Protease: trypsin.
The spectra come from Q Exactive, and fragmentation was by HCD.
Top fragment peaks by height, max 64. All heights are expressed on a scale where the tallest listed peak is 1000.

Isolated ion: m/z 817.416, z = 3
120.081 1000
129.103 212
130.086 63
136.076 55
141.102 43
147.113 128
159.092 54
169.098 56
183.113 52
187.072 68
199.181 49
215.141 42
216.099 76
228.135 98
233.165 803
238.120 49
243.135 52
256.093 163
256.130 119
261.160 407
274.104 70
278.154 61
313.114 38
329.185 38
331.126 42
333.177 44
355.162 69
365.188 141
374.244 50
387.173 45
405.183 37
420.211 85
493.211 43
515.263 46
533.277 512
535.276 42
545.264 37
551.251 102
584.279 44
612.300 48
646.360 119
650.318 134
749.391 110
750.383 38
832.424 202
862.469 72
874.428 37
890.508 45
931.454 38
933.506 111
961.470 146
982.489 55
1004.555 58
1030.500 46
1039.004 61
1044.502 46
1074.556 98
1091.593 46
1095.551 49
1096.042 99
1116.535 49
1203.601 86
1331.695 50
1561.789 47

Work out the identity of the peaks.
120.081 Imm-F
129.103 y1-H2O+
130.086 y1-NH3+
141.102 int PA-CO
147.113 y1+
159.092 Imm-W
169.098 int PA
187.072 int EG
215.141 int EL-CO
216.099 int NT
228.135 int LN
233.165 a2+
238.120 int PAS-H2O
243.135 int EL
256.130 int PAS
261.160 b2+
278.154 y2+
329.185 int LNT
365.188 y3+
374.244 b3+
387.173 int PASM
515.263 y5-H2O+
533.277 y5+
646.360 y6+
832.424 y8+
874.428 y15++
931.454 y16++
961.470 y9+
1030.500 y18-NH3++
1039.004 y18++
1074.556 y10+
1095.551 y19++
1203.601 y11+
1331.695 y12+
1561.789 y14+

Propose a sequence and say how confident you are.
FLLNTNWTEKELEGELPASMK 0.99

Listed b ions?
b2 and b3.

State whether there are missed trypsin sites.
1, namely after K10.

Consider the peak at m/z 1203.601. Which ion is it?
The peak at m/z 1203.601 comes from y11+, that is, the last 11 residues (ELEGELPASMK), charge 1+.

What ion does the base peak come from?
The ion observed at m/z 120.081 is Imm-F. It represents the immonium ion of phenylalanine.